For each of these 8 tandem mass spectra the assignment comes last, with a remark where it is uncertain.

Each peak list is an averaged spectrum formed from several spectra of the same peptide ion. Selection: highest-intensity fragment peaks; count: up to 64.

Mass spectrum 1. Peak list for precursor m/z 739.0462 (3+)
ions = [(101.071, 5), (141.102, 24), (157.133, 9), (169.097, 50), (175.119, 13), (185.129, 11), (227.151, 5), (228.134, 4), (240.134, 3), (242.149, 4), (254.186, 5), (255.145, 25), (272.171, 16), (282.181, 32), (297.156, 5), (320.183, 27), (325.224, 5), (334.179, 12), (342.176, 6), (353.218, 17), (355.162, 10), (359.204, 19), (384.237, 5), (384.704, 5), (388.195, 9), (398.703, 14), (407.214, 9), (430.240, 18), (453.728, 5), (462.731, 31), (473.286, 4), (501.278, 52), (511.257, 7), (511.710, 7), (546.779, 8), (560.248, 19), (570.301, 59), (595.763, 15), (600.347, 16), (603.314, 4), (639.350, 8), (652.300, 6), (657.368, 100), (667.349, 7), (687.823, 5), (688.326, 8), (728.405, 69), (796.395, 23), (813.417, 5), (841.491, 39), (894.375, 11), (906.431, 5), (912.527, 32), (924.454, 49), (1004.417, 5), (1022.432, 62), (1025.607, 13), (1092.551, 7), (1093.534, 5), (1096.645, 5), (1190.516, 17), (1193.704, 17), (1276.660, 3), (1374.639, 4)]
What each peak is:
mz,ion
657.37,y7
728.41,y8
1022.43,b8
570.30,b5-H3PO4
501.28,b4
169.10,internal PA
924.45,b8-H3PO4
841.49,y9
282.18,internal PAL
912.53,y10
320.18,y7-H2O^2
255.15,y2-NH3
141.10,internal PA-CO
796.40,b7-H3PO4
359.20,y3
430.24,y4
353.22,internal PALA
1190.52,b10
1193.70,y13
272.17,y2
600.35,y6
1025.61,y11
175.12,y1
185.13,internal AL
894.38,b7
355.16,internal PEQ
157.13,internal AL-CO
388.20,b3
667.35,b6-H3PO4
1092.55,b10-H3PO4
342.18,y3-NH3
1096.65,y12
297.16,internal QPA
101.07,immonium Q
1004.42,b8-H2O
473.29,a4
228.13,internal AGV
1374.64,b12
242.15,internal AGL
1276.66,b12-H3PO4
Potential peptides:
1. (itraq4)-DAGLS(ph)PEQPALALAGVAASPR (0.99)
Monoisotopic mass: 2214.1167 Da | Cleavages seen: 15 of 20 | Source protein: Nuclear factor of activated T-cells, cytoplasmic 2 (Nfatc2, Q60591)

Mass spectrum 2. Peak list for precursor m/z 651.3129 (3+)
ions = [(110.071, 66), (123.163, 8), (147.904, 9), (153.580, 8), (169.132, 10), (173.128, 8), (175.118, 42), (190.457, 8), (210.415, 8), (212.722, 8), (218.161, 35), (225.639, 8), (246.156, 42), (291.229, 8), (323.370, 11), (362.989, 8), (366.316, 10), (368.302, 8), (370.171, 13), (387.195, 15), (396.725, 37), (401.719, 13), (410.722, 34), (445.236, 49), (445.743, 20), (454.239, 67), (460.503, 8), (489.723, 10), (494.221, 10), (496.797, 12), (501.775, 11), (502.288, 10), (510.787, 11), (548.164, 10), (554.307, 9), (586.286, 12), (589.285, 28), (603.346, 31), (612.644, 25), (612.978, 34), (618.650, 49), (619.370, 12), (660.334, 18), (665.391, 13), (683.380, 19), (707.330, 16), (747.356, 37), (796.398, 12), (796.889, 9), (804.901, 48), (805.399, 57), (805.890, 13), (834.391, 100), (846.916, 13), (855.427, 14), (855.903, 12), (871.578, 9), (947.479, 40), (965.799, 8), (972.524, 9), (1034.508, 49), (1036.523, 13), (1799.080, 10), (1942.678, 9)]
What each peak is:
mz,ion
834.39,y8
454.24,b8-H3PO4^2
110.07,immonium H
805.40,y16-H3PO4^2 isotope
618.65,p-H3PO4^3
1034.51,y10
804.90,y16-H3PO4^2
175.12,y1
246.16,b1
947.48,y9
747.36,y7
218.16,a1
410.72,b7-H3PO4^2
589.29,y5
683.38,b6-H3PO4
660.33,y6
387.20,y3
370.17,y3-NH3
805.89,y16-H3PO4^2 2nd isotope
586.29,y11^2
510.79,b9-H3PO4^2
494.22,b8-H2O^2
554.31,b10-H3PO4^2
Potential peptides:
1. (itraq4)-TPVAS(ph)THSISSATTPDR (0.80)
2. (itraq4)-TPVAST(ph)HSISSATTPDR (0.20)
Source protein: MAP/microtubule affinity-regulating kinase 3 (Mark3, Q03141)

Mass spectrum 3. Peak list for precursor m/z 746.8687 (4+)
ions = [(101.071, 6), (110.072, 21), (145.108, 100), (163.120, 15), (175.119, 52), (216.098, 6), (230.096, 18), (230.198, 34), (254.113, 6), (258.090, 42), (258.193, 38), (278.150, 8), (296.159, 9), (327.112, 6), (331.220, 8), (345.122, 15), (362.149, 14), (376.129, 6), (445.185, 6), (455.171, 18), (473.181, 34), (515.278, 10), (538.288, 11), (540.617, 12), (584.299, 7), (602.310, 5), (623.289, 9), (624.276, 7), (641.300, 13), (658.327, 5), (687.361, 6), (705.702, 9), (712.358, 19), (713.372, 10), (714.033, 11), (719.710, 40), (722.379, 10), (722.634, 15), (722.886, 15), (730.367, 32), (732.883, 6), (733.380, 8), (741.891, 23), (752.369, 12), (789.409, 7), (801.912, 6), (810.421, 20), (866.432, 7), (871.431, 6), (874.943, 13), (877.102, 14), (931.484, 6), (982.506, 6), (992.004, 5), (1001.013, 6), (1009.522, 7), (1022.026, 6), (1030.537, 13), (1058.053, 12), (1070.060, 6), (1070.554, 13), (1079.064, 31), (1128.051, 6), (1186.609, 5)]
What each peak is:
mz,ion
145.11,whole tag
175.12,y1
258.09,internal PC(cam)
258.19,b1
230.20,a1
473.18,internal PC(cam)SQ
730.37,b5
1079.06,y19-H3PO4^2
741.89,y13-H3PO4^2
110.07,immonium H
712.36,b5-H2O
230.10,internal PC(cam)-CO
722.89,p-H3PO4^4 2nd isotope
722.63,p-H3PO4^4 isotope
345.12,internal PC(cam)S
1030.54,y18-H3PO4^2
874.94,y15-H3PO4^2
752.37,y19^3
538.29,internal PPTIE
515.28,b3
722.38,p-H3PO4^4
713.37,b5-H2O isotope
296.16,internal PPT
278.15,internal PPT-H2O
331.22,y2
584.30,b4-H2O
216.10,internal SQ
327.11,internal PC(cam)S-H2O
1128.05,y19^2
931.48,y16-H3PO4^2
376.13,internal C(cam)SQ
101.07,immonium Q
1186.61,y21-H3PO4^2
658.33,y5-H3PO4
602.31,b4
Potential peptides:
1. (itraq4)-IPC(cam)SQPPTIEHGSINLPRSS(ph)EERR (0.60)
2. (itraq4)-IPC(cam)SQPPTIEHGSINLPRS(ph)SEERR (0.25)
3. (itraq4)-IPC(cam)SQPPTIEHGS(ph)INLPRSSEERR (0.15)
Source protein: Complement factor H (Cfh, P06909)

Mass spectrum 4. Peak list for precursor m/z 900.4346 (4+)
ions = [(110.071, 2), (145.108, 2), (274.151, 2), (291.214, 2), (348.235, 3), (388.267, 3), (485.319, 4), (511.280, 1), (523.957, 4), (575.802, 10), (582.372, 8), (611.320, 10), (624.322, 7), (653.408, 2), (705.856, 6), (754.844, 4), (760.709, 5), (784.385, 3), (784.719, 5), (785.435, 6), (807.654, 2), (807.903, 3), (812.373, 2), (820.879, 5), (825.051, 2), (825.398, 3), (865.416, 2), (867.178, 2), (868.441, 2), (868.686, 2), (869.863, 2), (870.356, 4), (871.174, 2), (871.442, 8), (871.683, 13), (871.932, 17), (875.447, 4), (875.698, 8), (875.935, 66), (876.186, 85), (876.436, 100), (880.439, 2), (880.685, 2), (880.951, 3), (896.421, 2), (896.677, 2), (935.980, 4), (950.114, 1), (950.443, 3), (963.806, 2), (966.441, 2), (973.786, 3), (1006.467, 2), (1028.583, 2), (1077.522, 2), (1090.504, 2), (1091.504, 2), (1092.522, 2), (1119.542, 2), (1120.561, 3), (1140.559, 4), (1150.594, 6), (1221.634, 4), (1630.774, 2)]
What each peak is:
mz,ion
876.44,p-H3PO4^4 2nd isotope
876.19,p-H3PO4^4 isotope
875.94,p-H3PO4^4
611.32,b11^2
575.80,b10^2
582.37,y4
624.32,y16^3
785.44,y13^2
1150.59,b10
523.96,y13^3
485.32,y3
935.98,y16^2
1221.63,b11
1140.56,y21-H3PO4^2
388.27,y2
291.21,y1
653.41,y5
145.11,whole tag
966.44,b19-H3PO4^2
274.15,b1
1028.58,y8
511.28,b9^2
Potential peptides:
1. (itraq4)-ESPRPPAAAEAPAGS(ph)DGEDGGRRDFVEAPPPK(itraq4) (0.90)
Monoisotopic mass: 3597.7093 Da | Cleavages seen: 12 of 31 | Source protein: La-related protein 1 (Larp1, Q6ZQ58)

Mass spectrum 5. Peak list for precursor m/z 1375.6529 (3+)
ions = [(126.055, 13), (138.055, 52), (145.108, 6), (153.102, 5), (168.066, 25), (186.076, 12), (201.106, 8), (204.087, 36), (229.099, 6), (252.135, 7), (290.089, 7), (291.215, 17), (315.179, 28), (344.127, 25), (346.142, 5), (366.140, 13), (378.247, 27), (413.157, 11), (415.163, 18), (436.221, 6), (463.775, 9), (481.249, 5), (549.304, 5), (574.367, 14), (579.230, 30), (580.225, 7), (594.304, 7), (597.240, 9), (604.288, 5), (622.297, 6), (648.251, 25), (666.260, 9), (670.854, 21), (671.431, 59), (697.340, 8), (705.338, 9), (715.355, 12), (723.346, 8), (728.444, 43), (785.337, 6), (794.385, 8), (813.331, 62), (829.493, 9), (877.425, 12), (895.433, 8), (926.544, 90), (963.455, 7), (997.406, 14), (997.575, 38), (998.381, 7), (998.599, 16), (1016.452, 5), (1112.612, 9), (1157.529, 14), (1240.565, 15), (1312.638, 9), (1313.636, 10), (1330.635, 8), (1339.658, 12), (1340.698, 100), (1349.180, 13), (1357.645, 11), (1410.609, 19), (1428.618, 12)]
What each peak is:
mz,ion
1340.70,y12
926.54,y8
813.33,b6-H2O
728.44,y6
997.58,y9
579.23,b4-H2O
315.18,b2-H3PO4
378.25,y2
344.13,internal PMD
670.85,y12^2
1410.61,b12-H2O
415.16,internal PMDA
291.22,y1
997.41,b8-H2O
574.37,y4
1349.18,y25^2
1428.62,b12
413.16,b2
666.26,b5-H2O
1112.61,y10
597.24,b4
463.78,y8^2
829.49,y7
201.11,internal PM-CO
1330.64,b12-H3PO4
252.14,internal PPG
580.23,b4-H2O isotope
436.22,internal PPGPS
145.11,whole tag
622.30,internal PPGPSW
229.10,internal PM
549.30,internal PTGPPV
Potential peptides:
1. (itraq4)-TS(ph)PSSFPSPSTQPPGPSWTATFDTVPMDAPTGPPVSK(itraq4) (0.85)
2. (itraq4)-T(ph)SPSSFPSPSTQPPGPSWTATFDTVPMDAPTGPPVSK(itraq4) (0.05)
Monoisotopic mass: 4123.9370 Da | Cleavages seen: 12 of 36 | Source protein: Serine/threonine-protein phosphatase 6 regulatory subunit 1 (Ppp6r1, Q7TSI3)

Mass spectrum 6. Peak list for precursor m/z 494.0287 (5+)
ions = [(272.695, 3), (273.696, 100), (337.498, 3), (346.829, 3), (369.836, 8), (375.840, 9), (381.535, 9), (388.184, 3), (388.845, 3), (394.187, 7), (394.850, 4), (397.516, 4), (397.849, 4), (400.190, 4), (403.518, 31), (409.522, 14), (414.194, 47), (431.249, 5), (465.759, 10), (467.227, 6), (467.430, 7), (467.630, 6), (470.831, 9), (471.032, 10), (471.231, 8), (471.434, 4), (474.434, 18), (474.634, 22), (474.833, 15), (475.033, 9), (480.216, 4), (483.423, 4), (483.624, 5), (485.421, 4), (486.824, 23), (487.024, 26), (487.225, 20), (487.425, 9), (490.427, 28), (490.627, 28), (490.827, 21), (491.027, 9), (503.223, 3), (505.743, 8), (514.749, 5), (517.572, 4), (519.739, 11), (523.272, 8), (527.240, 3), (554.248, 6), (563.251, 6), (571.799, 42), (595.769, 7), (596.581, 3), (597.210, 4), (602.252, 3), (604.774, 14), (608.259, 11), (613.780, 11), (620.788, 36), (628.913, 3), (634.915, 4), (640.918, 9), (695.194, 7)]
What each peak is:
mz,ion
273.70,y3^2
414.19,y9^3
571.80,y9-H3PO4^2
620.79,y9^2
490.63,p-NH3^5
490.43,p-H2O^5
474.63,p-H3PO4^5 isotope
490.83,p-NH3^5 isotope
474.43,p-H3PO4^5
474.83,p-H3PO4^5 2nd isotope
409.52,b9^3
604.77,b9-H2O^2
613.78,b9^2
519.74,b7^2
465.76,y7-H3PO4^2
375.84,b8^3
491.03,p-NH3^5 2nd isotope
640.92,b15^3
475.03,p-H3PO4^5 3rd isotope
505.74,y7-H2O^2
523.27,y8-H3PO4^2
695.19,internal PDS(ph)AED
554.25,b8-H2O^2
563.25,b8^2
514.75,y7^2
431.25,y6^2
480.22,b11^3
346.83,b7^3
Potential peptides:
1. (itraq4)-VMHTQC(cam)HSTPDS(ph)AEDVRK(itraq4) (0.90)
Monoisotopic mass: 2465.1072 Da | Cleavages seen: 6 of 17 | Source protein: Alpha-2-HS-glycoprotein (Ahsg, P29699)

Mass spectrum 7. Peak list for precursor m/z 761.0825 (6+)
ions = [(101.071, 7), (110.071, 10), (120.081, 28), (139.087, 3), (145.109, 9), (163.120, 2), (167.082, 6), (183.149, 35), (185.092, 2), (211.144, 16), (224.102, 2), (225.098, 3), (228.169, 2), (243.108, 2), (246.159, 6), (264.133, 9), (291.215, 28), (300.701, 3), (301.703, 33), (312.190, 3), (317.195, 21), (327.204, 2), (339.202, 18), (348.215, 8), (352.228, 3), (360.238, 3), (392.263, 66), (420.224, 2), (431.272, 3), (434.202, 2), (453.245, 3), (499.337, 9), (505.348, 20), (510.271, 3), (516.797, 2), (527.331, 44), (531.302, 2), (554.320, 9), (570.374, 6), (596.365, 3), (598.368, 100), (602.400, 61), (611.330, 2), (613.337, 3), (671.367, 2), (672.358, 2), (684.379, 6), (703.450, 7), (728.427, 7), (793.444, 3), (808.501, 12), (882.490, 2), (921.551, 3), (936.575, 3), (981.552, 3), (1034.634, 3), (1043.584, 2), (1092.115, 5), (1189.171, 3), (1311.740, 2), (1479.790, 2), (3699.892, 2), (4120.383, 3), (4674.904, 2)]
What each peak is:
mz,ion
598.37,b5
392.26,y2
602.40,y4
527.33,b4
183.15,internal PL-CO
301.70,y4^2
120.08,immonium F
291.22,y1
317.20,b2
505.35,y3
339.20,internal PLQ
211.14,internal PL
808.50,b7
110.07,immonium H
145.11,whole tag
499.34,a4
703.45,y5
101.07,immonium Q
570.37,a5
167.08,internal PS-H2O
246.16,b1
453.25,internal PLQN
510.27,internal PLQNG
921.55,y7
1034.63,y8
312.19,internal TPI
431.27,internal ASK(itraq4)
225.10,internal HS
936.58,b8
360.24,internal SK(itraq4)
352.23,y5^2
185.09,internal PS
243.11,internal QN
420.22,internal PPPQ
327.20,internal VVQ
Potential peptides:
1. (itraq4)-TAPLAPLQNGPSLASK(itraq4)PSS(ph)PPPPQQFVVQHSLFATPITK(itraq4) (0.35)
2. (itraq4)-TAPLAPLQNGPSLASK(itraq4)PSSPPPPQQFVVQHS(ph)LFATPITK(itraq4) (0.30)
3. (itraq4)-TAPLAPLQNGPSLASK(itraq4)PS(ph)SPPPPQQFVVQHSLFATPITK(itraq4) (0.10)
4. (itraq4)-TAPLAPLQNGPSLAS(ph)K(itraq4)PSSPPPPQQFVVQHSLFATPITK(itraq4) (0.05)
5. other (0.20)

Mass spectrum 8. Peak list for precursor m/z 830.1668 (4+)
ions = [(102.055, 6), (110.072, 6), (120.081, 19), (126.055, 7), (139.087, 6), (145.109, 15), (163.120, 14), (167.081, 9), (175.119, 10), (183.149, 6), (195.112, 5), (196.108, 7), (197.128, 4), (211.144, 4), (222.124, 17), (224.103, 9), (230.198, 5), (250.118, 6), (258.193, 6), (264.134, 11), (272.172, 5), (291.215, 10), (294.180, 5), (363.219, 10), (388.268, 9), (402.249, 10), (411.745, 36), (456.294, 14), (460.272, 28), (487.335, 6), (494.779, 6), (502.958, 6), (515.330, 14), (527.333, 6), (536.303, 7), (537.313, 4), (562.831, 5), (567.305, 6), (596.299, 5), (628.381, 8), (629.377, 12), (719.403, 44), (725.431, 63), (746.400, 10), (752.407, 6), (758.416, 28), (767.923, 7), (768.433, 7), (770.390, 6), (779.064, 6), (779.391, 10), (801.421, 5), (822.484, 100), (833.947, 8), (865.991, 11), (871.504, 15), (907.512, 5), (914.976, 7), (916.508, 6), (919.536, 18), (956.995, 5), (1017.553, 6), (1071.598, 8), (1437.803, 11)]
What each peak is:
mz,ion
822.48,y8
725.43,y7
719.40,b12-H3PO4^2
411.75,y8^2
460.27,y9^2
758.42,b6
120.08,immonium F
919.54,y9
871.50,b7
145.11,whole tag
456.29,y4
515.33,b4
629.38,b5
1437.80,b12-H3PO4
865.99,b15-H3PO4^2
363.22,y7^2
175.12,y1
402.25,b3
628.38,y6
768.43,b13-H3PO4^2 isotope
767.92,b13-H3PO4^2
914.98,b15^2
527.33,y5
258.19,b1
494.78,y10-H3PO4^2
487.34,a4
102.06,immonium E
916.51,b16-H3PO4^2
183.15,internal IP-CO
562.83,b9^2
957.00,b16-NH3^2
230.20,a1
195.11,internal PP
596.30,internal PPVTSN
294.18,internal PPV
211.14,internal IP
197.13,internal PV
Potential peptides:
1. (itraq4)-LSGINEIPRPFS(ph)PPVTSNTS(ph)PPPTAPLAR (0.90)
Monoisotopic mass: 3316.6380 Da | Cleavages seen: 15 of 28 | Source protein: F-BAR domain only protein 2 (Fcho2, Q3UQN2)

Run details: This one is from Mus musculus. Fragmentation used: HCD.